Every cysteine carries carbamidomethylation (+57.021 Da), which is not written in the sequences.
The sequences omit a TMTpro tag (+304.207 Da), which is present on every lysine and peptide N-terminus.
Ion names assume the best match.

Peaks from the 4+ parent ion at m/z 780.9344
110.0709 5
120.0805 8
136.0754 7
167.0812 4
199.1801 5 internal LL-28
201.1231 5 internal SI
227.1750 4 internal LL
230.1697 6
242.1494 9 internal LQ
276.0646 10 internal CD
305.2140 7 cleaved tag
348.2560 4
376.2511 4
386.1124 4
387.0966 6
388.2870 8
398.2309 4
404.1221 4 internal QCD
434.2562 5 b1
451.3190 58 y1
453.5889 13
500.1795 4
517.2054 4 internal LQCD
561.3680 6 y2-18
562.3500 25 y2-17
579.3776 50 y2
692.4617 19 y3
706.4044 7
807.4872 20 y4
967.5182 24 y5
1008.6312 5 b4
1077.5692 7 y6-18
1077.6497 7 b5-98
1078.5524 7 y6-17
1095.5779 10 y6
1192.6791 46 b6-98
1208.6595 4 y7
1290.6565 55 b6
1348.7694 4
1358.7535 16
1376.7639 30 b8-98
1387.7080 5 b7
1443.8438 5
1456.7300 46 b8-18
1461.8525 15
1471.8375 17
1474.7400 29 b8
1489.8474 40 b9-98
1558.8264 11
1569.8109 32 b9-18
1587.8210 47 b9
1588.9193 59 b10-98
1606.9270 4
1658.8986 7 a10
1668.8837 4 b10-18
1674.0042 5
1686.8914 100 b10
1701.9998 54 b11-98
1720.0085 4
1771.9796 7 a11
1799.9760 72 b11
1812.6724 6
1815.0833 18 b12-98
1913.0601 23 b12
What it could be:
  EAAKS(+79.97)DPSIVLLLQCDIQK (confidence 0.99)
Elemental formula: C116[13C]21H234N27[15N]6O43PS; Calculated monoisotopic mass: 3119.7123 Da; Precursor mass error: -1.2 ppm; Cleavages seen: 15 of 18; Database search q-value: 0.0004; Species: Rattus norvegicus; Precursor neutral mass: 3119.708 Da; Stretches of unproven order: A2-K4, S5-D6

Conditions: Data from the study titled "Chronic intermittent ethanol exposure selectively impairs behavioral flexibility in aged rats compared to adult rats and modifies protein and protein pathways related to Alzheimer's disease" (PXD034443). Taxonomy: Rattus norvegicus. Cleaved with trypsin. Data were collected on Q Exactive HF.